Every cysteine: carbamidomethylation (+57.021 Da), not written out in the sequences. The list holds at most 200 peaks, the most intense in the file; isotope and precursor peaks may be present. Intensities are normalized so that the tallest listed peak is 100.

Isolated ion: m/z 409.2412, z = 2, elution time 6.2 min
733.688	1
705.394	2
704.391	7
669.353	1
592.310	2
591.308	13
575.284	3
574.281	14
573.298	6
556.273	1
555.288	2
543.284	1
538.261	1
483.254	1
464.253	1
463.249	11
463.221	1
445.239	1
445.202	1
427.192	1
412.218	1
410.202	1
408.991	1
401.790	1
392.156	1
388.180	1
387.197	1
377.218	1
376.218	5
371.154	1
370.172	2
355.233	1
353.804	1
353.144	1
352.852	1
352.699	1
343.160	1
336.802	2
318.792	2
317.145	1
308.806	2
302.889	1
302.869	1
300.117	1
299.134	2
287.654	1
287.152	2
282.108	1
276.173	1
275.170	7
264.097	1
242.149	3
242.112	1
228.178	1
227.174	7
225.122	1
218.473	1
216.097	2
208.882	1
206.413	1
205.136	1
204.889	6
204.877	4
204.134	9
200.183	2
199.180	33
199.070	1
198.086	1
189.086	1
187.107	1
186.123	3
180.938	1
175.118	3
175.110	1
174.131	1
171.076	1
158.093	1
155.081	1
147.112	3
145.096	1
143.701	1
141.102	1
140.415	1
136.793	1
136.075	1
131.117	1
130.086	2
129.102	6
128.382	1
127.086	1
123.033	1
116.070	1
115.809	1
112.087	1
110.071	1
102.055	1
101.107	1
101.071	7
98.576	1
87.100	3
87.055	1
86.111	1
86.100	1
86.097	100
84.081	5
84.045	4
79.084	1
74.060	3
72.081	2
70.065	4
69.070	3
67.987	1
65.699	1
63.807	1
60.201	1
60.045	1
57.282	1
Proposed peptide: ILQSTAGK - near certain, 99%
Calculated monoisotopic mass: 816.4705 Da
Precursor error: -3.3 ppm
Intensity explained: 79%
Cleavages seen: 7 of 7
Organism: Mus musculus
Assignments:
m/z 60.045: Imm-S
m/z 74.060: Imm-T
m/z 84.045: Imm-Q-17
m/z 84.081: Imm-K-17
m/z 86.097: Imm-L/I
m/z 101.071: Imm-Q
m/z 101.107: Imm-K
m/z 129.102: y(1)-18
m/z 130.086: y(1)-17
m/z 147.112: y(1)
m/z 171.076: internal ST-18
m/z 186.123: y(2)-18
m/z 187.107: y(2)-17
m/z 189.086: internal ST
m/z 198.086: internal QS-18
m/z 199.180: a(2)
m/z 200.183: a(2) M+1
m/z 204.134: y(2)
m/z 205.136: y(2) M+1
m/z 216.097: internal QS
m/z 227.174: b(2)
m/z 228.178: b(2) M+1
m/z 242.149: internal LQ
m/z 275.170: y(3)
m/z 276.173: y(3) M+1
m/z 287.152: y(6)-18^2
m/z 287.654: y(6)-18^2 M+1
m/z 299.134: internal QST-18
m/z 317.145: internal QST
m/z 352.699: y(7)^2
m/z 355.233: b(3)
m/z 376.218: y(4)
m/z 377.218: y(4) M+1
m/z 388.180: internal QSTA
m/z 445.239: y(5)-18
m/z 463.249: y(5)
m/z 464.253: y(5) M+1
m/z 573.298: y(6)-18
m/z 574.281: y(6)-17
m/z 575.284: y(6)-17 M+1
m/z 591.308: y(6)
m/z 592.310: y(6) M+1
m/z 704.391: y(7)
m/z 705.394: y(7) M+1

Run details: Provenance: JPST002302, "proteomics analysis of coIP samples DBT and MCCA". Sample species: Mus musculus. Sample conditions: genotype: wild type; treatment: anti-MCCA antibody pull-down. Enzymatic digestion was performed using trypsin. Acquisition: HCD on Q Exactive.